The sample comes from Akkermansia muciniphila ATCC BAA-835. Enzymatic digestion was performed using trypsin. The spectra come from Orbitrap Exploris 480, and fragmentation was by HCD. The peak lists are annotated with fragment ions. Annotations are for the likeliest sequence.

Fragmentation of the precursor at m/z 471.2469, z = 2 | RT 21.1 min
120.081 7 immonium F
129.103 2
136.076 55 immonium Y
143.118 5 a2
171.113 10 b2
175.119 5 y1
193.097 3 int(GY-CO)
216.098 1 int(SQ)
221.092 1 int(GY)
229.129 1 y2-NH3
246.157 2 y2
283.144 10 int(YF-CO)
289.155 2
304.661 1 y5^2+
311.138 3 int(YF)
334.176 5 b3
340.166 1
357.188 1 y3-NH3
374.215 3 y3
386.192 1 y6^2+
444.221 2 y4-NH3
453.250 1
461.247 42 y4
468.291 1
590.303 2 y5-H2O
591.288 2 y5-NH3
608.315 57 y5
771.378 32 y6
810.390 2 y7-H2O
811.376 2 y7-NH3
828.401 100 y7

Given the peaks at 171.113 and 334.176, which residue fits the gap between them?
Taking the difference yields 163.063, in agreement with tyrosine (Y), residue mass 163.063.

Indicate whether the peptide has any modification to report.
Modifications to report: none.

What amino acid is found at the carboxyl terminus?
R (arginine).

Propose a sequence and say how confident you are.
{"IGYFSQAR": "99%"}